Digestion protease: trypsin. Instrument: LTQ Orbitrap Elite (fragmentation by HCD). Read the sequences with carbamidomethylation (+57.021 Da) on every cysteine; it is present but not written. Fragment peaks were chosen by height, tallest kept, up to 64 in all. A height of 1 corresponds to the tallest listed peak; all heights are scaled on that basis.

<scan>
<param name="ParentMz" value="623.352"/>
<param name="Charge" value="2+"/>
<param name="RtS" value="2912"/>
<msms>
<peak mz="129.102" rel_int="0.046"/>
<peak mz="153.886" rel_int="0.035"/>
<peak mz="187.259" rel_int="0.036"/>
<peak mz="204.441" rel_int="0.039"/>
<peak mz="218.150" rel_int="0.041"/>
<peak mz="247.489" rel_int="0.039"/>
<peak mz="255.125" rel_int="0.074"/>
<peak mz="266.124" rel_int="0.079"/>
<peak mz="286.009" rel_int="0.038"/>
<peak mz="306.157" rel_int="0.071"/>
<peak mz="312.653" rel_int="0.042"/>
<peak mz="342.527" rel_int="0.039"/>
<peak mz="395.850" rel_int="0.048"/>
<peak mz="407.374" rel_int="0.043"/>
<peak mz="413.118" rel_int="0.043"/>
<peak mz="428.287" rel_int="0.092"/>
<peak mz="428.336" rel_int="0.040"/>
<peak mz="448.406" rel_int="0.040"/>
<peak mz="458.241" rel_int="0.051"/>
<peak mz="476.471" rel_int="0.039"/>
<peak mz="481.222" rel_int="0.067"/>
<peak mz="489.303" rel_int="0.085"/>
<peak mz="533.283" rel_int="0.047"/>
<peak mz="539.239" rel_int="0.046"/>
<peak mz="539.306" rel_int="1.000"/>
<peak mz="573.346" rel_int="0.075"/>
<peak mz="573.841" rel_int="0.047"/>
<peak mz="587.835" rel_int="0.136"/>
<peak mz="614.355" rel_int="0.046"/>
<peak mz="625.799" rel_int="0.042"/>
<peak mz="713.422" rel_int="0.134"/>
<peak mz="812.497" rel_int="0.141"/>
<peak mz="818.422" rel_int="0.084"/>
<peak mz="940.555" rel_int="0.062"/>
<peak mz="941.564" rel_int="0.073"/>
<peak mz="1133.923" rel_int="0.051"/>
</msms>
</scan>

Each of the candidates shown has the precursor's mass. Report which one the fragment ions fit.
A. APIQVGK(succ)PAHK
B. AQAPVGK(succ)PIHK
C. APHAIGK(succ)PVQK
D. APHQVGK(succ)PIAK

D.

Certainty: 0.99
Peak identities: y2+ +AK = 218.150; y4+ +PI = 428.287; y6+ +GK(succ) = 713.422; y7+ +V = 812.497; y8+ +Q = 940.555; y9++ +H = 539.306; y10++ +P = 587.835; b3+ +APH = 306.157; b5+ +QV = 533.283; b7+ +GK(succ) = 818.422; b8++ +P = 458.241; y1-H2O+ = 129.102; parent-H2O++ = 614.355; internal HQ = 266.124; y8+ isotope = 941.564